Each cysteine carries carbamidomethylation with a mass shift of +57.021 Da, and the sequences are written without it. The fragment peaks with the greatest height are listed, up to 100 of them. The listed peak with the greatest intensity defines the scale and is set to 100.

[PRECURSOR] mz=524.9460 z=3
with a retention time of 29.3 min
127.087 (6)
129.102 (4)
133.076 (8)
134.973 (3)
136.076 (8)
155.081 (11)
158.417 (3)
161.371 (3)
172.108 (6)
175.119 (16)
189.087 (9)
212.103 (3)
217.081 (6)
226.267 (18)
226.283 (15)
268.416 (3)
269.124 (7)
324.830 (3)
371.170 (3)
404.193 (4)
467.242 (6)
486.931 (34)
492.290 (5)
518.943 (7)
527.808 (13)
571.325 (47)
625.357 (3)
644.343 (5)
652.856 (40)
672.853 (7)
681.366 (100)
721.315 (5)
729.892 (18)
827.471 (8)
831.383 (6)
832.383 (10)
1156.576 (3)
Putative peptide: GGPGYSARPENALKR
Conf.: high, 99%
Formula: C67H109N23O21
Matched intensity: 73%
Bond coverage: 8 of 14
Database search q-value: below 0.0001
Organism: Chlamydomonas reinhardtii
Observed mass: 1571.816 Da
Assignments: 127.087 GP-CO internal; 136.076 imm(Y); 155.081 GP internal; 175.119 y1; 212.103 b3; 269.124 b4; 486.931 y13+++; 492.290 y8++; 518.943 prec-H2O+++; 527.808 y9++; 571.325 y10++; 644.343 y11-NH3++; 652.856 y11++; 672.853 y12-NH3++; 681.366 y12++; 729.892 y13++; 827.471 y7

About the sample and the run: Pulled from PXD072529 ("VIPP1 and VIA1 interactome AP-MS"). The study's record names Synechocystis sp. PCC 6803 and Chlamydomonas reinhardtii. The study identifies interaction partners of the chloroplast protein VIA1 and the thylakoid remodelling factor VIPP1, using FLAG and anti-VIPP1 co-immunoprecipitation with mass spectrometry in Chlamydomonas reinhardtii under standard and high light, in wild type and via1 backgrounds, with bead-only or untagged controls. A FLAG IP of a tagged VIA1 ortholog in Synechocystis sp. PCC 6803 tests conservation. Recorded for this sample: extract: co-immunoprecipitation eluate, in-gel trypsin digest. Protein digestion was performed with trypsin. Fragmentation = HCD.